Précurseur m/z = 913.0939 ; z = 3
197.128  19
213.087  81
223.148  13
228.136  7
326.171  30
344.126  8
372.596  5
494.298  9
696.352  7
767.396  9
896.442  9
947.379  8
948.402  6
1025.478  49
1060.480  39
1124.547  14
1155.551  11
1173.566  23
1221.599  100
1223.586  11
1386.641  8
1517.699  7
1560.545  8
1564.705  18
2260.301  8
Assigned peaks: 494.298: y4, 696.352: y6 +SD, 767.396: y7 +A, 896.442: y8 +E, 1025.478: y9 +E, 1124.547: y10 +V, 1221.599: y11 +P, 1564.705: y14 +PDM, 947.379: b9, 1060.480: b10 +I, 1173.566: b11 +L, 1155.551: b11-H2O, 197.128: int PV, 213.087: int PD, 228.136: int AGV, 326.171: int LPD, 344.126: int PDM
Top hit: C[Pyro-carbamidomethyl]KEAGVDGFILPDMPVEEASDYLAK
Assignment confidence: doubtful, 30%
Also possible: none close
Neutral mass: 2736.260 Da

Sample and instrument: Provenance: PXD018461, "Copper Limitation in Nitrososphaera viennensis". The sample was taken from Nitrososphaera viennensis EN76. Digestion enzyme: trypsin. The data come from Q Exactive Plus. The peak lists were processed by MaxQuant, which moves fragments of known charge to their 1+ m/z.